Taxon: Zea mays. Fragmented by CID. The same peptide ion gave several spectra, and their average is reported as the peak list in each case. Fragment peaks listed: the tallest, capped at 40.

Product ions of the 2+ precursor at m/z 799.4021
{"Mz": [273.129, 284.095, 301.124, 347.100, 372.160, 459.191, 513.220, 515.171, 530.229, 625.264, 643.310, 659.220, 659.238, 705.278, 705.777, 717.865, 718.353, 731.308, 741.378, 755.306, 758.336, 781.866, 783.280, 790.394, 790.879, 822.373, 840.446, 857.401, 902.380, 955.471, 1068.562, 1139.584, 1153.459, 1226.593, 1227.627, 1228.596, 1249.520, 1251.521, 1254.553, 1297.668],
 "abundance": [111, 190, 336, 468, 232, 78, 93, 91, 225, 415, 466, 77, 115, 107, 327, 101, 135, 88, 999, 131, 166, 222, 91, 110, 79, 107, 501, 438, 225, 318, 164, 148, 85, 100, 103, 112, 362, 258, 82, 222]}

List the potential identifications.
YHASAIDVPGPEVSR
Est. probability: 0.99

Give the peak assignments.
273.129 (a_2) | 301.124 (b_2) | 372.160 (b_3) | 459.191 (b_4) | 530.229 (b_5) | 643.310 (b_6) | 717.865 (y_14 2+) | 741.378 (y_7) | 758.336 (b_7) | 790.394 (precursor-H2O 2+) | 790.879 (precursor-NH3 2+) | 840.446 (y_8) | 857.401 (b_8) | 955.471 (y_9) | 1068.562 (y_10) | 1139.584 (y_11) | 1297.668 (y_13)

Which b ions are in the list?
b2, b3, b4, b5, b6, b7 and b8.

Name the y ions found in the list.
y7, y8, y9, y10, y11, y13 and y14.

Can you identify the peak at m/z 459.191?
The signal at m/z 459.191 is annotated b_4: the first 4 residues (YHAS), charge 1+.